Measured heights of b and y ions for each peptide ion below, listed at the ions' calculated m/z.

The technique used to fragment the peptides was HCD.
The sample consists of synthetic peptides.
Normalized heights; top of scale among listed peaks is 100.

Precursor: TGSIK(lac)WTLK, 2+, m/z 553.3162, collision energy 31
[147.113,86.1%] y1
[159.076,66.6%] b2
[246.108,17.7%] b3
[260.197,33.5%] y2
[359.193,13.4%] b4
[361.245,8.9%] y3
[374.224,12.4%] y5^2
[430.766,31.3%] y6^2
[474.282,10.5%] y7^2
[502.792,18.3%] y8^2
[547.324,49.4%] y4
[559.309,3.0%] b5
[747.440,100.0%] y5
[846.436,4.4%] b7
[860.524,32.1%] y6
[947.556,20.7%] y7
[1004.578,9.0%] y8

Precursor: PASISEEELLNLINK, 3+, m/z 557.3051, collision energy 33
[131.081,1.8%] y2^2
[147.113,17.7%] y1
[169.097,24.2%] b2
[256.129,32.0%] b3
[261.156,94.6%] y2
[369.213,28.8%] b4
[374.240,43.9%] y3
[414.271,3.8%] y7^2
[456.245,16.8%] b5
[487.324,29.2%] y4
[585.288,25.7%] b6
[601.367,100.0%] y5
[714.330,30.2%] b7
[714.451,83.1%] y6
[827.535,30.4%] y7
[843.373,64.9%] b8
[956.457,20.4%] b9
[956.578,14.5%] y8
[1069.541,5.1%] b10
[1085.620,3.6%] y9
[1183.584,6.3%] b11

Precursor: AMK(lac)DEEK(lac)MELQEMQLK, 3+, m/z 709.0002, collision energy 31
[147.113,100.0%] y1
[260.197,52.4%] y2
[324.139,4.4%] b5^2
[388.255,20.4%] y3
[403.201,16.1%] b3
[445.244,35.1%] y7^2
[488.718,7.2%] b7^2
[509.766,8.0%] y8^2
[518.228,34.2%] b4
[519.296,27.2%] y4
[575.286,8.5%] y9^2
[618.760,7.7%] b9^2
[647.271,16.7%] b5
[648.339,46.2%] y5
[675.344,31.3%] y10^2
[776.313,17.5%] b6
[776.397,55.9%] y6
[861.900,4.3%] y13^2
[889.481,73.8%] y7
[976.429,18.1%] b7
[1018.524,29.5%] y8
[1107.470,7.3%] b8
[1149.564,2.4%] y9
[1236.512,6.4%] b9

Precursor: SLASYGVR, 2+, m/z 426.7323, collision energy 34
[175.119,52.8%] y1
[201.123,29.1%] b2
[272.160,5.0%] b3
[274.187,1.2%] y2
[331.209,8.7%] y3
[494.272,13.8%] y4
[581.304,37.0%] y5
[652.341,100.0%] y6
[765.425,1.2%] y7

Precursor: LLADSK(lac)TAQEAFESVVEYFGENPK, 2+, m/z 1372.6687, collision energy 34
[147.113,14.4%] y1
[227.175,39.6%] b2
[244.166,70.8%] y2
[298.213,13.1%] b3
[358.208,61.7%] y3
[413.239,20.3%] b4
[487.251,16.7%] y4
[500.271,7.4%] b5
[544.273,93.2%] y5
[691.341,100.0%] y6
[699.333,11.0%] y12^2
[700.388,21.1%] b6
[801.435,18.7%] b7
[854.404,82.2%] y7
[872.472,13.6%] b8
[983.447,75.5%] y8
[1082.515,60.7%] y9
[1129.547,20.0%] b20^2
[1129.573,20.0%] b10
[1181.584,21.9%] y10
[1200.611,8.1%] b11
[1268.616,60.0%] y11
[1397.658,43.8%] y12
[1544.727,41.6%] y13
[1615.764,49.9%] y14
[1744.807,24.7%] y15
[1943.902,8.5%] y17

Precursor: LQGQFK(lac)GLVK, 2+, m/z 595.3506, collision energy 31
[147.113,38.5%] y1
[242.150,60.6%] b2
[246.181,13.9%] y2
[299.171,16.6%] b3
[359.265,6.0%] y3
[416.287,26.0%] y4
[538.809,3.6%] y9^2
[616.403,19.3%] y5
[763.471,18.9%] y6
[774.414,0.4%] b6
[831.436,3.0%] b7
[891.530,6.7%] y7
[948.551,100.0%] y8
[1076.610,2.6%] y9

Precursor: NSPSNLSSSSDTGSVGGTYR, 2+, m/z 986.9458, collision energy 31
[175.119,22.0%] y1
[202.082,12.9%] b2
[299.135,53.5%] b3
[338.182,8.5%] y2
[386.167,7.3%] b4
[439.230,6.7%] y3
[496.251,13.1%] y4
[500.210,6.7%] b5
[550.254,4.7%] y11^2
[553.273,34.4%] y5
[613.294,18.1%] b6
[652.341,8.6%] y6
[680.802,1.7%] y14^2
[700.326,4.0%] b7
[737.344,0.4%] y15^2
[739.373,5.4%] y7
[787.358,4.3%] b8
[796.395,17.9%] y8
[837.882,1.2%] y17^2
[886.408,43.6%] y18^2
[897.442,35.0%] y9
[929.924,5.8%] y19^2
[1012.469,18.9%] y10
[1099.501,37.3%] y11
[1186.533,31.9%] y12
[1273.566,53.5%] y13
[1360.598,100.0%] y14
[1473.682,17.2%] y15
[1587.724,8.1%] y16
[1674.757,5.6%] y17
[1771.809,3.4%] y18

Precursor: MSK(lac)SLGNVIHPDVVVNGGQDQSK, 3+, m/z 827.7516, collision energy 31
[147.113,12.3%] y1
[219.080,15.8%] b2
[234.145,14.0%] y2
[362.203,10.7%] y3
[395.692,2.0%] b7^2
[417.191,3.6%] y8^2
[419.196,23.9%] b3
[477.230,6.9%] y4
[506.228,16.5%] b4
[516.259,3.2%] y10^2
[623.307,1.0%] y12^2
[662.310,3.5%] y6
[671.833,8.3%] y13^2
[719.332,10.1%] y7
[725.872,3.8%] b13^2
[740.363,27.3%] y14^2
[796.905,15.1%] y15^2
[833.375,27.0%] y8
[846.439,6.3%] y16^2
[903.461,6.4%] y17^2
[910.472,1.0%] b17^2
[931.971,28.0%] y18^2
[988.513,31.2%] y19^2
[1031.512,6.4%] y10
[1032.029,100.0%] y20^2
[1130.580,5.4%] y11
[1132.088,9.0%] y21^2
[1175.604,2.7%] y22^2
[1236.641,1.8%] b11
[1342.660,45.1%] y13
[1479.719,17.6%] y14
[1592.803,4.5%] y15

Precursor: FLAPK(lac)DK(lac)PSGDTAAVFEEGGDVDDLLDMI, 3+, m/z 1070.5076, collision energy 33
[132.102,8.1%] y1
[261.160,84.4%] b2
[263.142,48.2%] y2
[332.197,60.5%] b3
[378.169,9.4%] y3
[629.366,25.2%] b5
[701.348,34.6%] b12^2
[736.867,12.6%] b13^2
[744.393,18.4%] b6
[772.386,14.8%] b14^2
[821.920,10.5%] b15^2
[944.509,100.0%] b7
[1105.508,7.7%] y10
[1128.594,14.1%] b9
[1185.615,6.8%] b10
[1300.642,9.2%] b11
[1401.690,12.3%] b12
[1472.727,13.4%] b13
[1543.764,27.5%] b14
[1642.832,22.9%] b15

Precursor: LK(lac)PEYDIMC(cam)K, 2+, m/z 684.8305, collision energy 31
[147.113,19.3%] y1
[314.207,100.0%] b2
[409.700,0.6%] b6^2
[438.184,0.5%] y3
[540.303,0.8%] b4
[703.366,0.2%] b5
[931.477,0.6%] b7
[1222.548,0.4%] b9